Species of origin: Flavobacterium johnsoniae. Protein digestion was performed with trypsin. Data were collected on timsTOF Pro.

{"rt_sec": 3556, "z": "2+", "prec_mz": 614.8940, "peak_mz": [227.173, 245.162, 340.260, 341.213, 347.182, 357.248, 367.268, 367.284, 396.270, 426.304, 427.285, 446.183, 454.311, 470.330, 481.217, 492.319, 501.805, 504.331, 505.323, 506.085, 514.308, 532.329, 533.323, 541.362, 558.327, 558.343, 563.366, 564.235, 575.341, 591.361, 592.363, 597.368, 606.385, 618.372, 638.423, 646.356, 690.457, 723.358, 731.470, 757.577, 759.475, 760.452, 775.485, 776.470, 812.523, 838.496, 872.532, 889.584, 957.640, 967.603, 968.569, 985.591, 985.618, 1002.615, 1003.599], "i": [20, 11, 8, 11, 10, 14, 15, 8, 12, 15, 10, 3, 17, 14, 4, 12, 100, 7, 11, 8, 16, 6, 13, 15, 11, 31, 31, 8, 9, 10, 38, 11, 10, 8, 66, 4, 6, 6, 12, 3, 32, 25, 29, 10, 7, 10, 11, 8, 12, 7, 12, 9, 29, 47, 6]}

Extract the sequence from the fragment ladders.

Precursor at m/z 614.8940 and 2+, hence neutral mass 1227.773 Da.

The y series goes from the C-terminus, and its starting value is water plus a proton (19.018):
y ion 357.248: +338.230 = a gap that this step does not resolve
y ion 470.330: +113.082 = L/I
y ion 541.362: +71.032 = A
y ion 638.423: +97.061 = P
y ion 775.485: +137.062 = H
y ion 1002.615: +227.130 = possibly A + R, or L/I + N, or Q + V (order not shown)
Subtracting the last y ion from MH+: 226.17 = a gap consistent with L/I + L/I

From a start of one proton (1.007), the b ions read from the N-terminal end:
b2 227.173: +226.166 = a gap consistent with L/I + L/I
b3 341.213: +114.040 = N
b4 454.311: +113.098 = L/I
b5 591.361: +137.050 = H
b ion 872.532: +281.171 = a gap that this step does not resolve
b ion 985.618: +113.086 = L/I
From the end of the b ladder to the whole peptide (MH+, less water): 225.15 = possibly K + P (order not shown)

So far the sequence reads [226.166 Da]NLHPALL[225.15 Da], with masses in place of the unread parts. Read L as L or I.

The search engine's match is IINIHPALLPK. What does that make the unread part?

226.166 = II (calculated 226.168)
225.15 = PK (calculated 225.148)
Calculated mass 1227.770 Da; observed 1227.773 Da.

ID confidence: 99%
What each peak is:
357.248  y3
470.330  y4
541.362  y5
638.423  y6
775.485  y7
1002.615  y9
501.805  y9^2+
558.343  y10^2+
227.173  b2
341.213  b3
454.311  b4
591.361  b5
872.532  b8
985.618  b9
985.591  y9-17
967.603  b9-18
533.323  b10-17^2+
426.304  a4
563.366  a5
606.385  prec-17^2+
492.319  PALLP internal